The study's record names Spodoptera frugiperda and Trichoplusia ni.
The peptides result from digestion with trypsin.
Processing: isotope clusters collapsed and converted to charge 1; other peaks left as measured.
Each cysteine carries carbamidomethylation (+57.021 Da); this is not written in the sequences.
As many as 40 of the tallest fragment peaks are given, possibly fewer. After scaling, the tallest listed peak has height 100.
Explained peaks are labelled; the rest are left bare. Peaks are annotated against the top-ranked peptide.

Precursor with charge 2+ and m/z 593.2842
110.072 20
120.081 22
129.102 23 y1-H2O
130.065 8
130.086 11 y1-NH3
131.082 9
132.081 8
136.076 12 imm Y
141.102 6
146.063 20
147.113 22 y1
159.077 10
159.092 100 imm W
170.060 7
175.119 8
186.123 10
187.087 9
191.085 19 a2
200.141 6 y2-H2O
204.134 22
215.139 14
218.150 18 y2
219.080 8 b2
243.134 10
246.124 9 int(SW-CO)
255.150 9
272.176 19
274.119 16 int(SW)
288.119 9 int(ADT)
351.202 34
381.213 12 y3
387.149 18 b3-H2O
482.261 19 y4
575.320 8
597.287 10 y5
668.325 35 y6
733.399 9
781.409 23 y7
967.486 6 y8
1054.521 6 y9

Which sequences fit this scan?
1. MSWIADTYAK, very high, 99%

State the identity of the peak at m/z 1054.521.
Assignment for m/z 1054.521: y9, i.e. the last 9 residues (SWIADTYAK), charge 1+.